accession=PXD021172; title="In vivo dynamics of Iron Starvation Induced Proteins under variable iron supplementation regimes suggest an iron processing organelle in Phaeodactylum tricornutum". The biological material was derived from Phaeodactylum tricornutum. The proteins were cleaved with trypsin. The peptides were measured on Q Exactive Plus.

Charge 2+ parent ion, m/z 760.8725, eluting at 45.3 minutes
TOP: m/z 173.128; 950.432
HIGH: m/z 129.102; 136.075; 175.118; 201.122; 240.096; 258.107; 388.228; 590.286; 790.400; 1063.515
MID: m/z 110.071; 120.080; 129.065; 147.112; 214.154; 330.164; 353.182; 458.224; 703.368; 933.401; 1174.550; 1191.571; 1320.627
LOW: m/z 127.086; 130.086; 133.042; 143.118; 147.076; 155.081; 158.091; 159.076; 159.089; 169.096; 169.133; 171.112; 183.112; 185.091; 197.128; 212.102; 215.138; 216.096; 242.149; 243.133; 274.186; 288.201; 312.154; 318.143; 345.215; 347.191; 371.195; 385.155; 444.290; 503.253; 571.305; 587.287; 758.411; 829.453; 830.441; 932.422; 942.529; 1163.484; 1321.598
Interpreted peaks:
950.432 y_8
173.128 a_2
790.400 y_7
590.286 y_5
1063.515 y_9
201.122 b_2
175.118 y_1
388.228 y_3
258.107 internal EQ
240.096 internal EQ-H2O
703.368 y_6
1191.571 y_10
330.164 b_3
458.224 b_4
933.401 y_8-NH3
214.154 internal QL-CO
1174.550 y_10-NH3
503.253 y_4
183.112 b_2-H2O
242.149 internal QL
133.042 imm. C(cam)
274.186 y_2
932.422 y_8-H2O
587.287 y_10-H2O 2+
215.138 internal LE-CO
243.133 internal LE
571.305 b_5
312.154 b_3-H2O
158.091 y_1-NH3
Proposed sequence: SLEQLC(cam)SISDNVR (confidence 0.99)
Modifications: carbamidomethylation on C6
Theoretical neutral mass: 1519.7301 Da
Mass error: +0.3 ppm
Source protein: Coatomer subunit alpha (PHATRDRAFT_21929, B7G4Z7)
Position in protein: 540-552
Observed mass: 1519.730 Da